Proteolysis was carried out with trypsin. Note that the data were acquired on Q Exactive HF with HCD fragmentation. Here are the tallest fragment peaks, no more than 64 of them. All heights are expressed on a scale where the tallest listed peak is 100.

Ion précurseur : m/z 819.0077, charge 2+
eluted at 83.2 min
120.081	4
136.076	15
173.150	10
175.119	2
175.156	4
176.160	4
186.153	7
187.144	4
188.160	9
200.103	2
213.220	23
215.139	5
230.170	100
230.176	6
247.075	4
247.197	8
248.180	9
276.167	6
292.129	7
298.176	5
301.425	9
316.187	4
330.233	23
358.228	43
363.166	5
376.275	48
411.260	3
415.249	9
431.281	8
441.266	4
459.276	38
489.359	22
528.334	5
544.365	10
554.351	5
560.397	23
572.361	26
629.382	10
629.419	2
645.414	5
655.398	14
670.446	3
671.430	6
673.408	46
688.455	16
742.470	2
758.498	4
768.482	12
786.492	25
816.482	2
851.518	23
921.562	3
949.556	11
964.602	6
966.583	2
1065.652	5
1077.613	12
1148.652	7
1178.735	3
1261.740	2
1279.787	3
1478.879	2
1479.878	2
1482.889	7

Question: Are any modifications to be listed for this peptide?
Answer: Yes: a TMT 6/10/11-plex tag on the N-terminus and a TMT 6/10/11-plex tag on K10.

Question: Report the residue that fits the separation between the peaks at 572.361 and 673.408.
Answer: The two peaks differ by 101.047; this matches threonine (T), residue mass 101.048.

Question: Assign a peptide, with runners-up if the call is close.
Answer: [TMT6plex]-QTLTIYQALK[TMT6plex]
Posterior probability: 0.99

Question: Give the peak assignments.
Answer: 136.08 (immonium Y) | 187.14 (int. TL-CO) | 200.10 (int. QA) | 215.14 (int. TL) | 230.17 (intact tag) | 292.13 (int. YQ) | 298.18 (int. TLT-H2O) | 316.19 (int. TLT) | 330.23 (a1) | 358.23 (b1) | 363.17 (int. YQA) | 376.28 (y1) | 431.28 (a2) | 441.27 (b2-H2O) | 459.28 (b2) | 489.36 (y2) | 544.37 (a3) | 554.35 (b3-H2O) | 560.40 (y3) | 572.36 (b3) | 645.41 (a4) | 655.40 (b4-H2O) | 670.45 (y4-H2O) | 671.43 (y4-NH3) | 673.41 (b4) | 688.46 (y4) | 758.50 (a5) | 768.48 (b5-H2O) | 786.49 (b5) | 851.52 (y5) | 921.56 (a6) | 949.56 (b6) | 964.60 (y6) | 1065.65 (y7) | 1077.61 (b7) | 1148.65 (b8) | 1178.74 (y8) | 1261.74 (b9) | 1279.79 (y9)

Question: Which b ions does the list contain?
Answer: b1, b2, b3, b4, b5, b6, b7, b8 and b9.

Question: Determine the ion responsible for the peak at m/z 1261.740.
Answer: Ion: b9. m/z: 1261.740. Corresponds to the first 9 residues (QTLTIYQAL), charge 1+.

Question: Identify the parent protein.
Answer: Plectin (Plec, Q9QXS1), residues 3846 to 3855.

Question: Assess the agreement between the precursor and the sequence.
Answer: Taking 819.0055 as the calculated m/z, the error equals +2.6 ppm.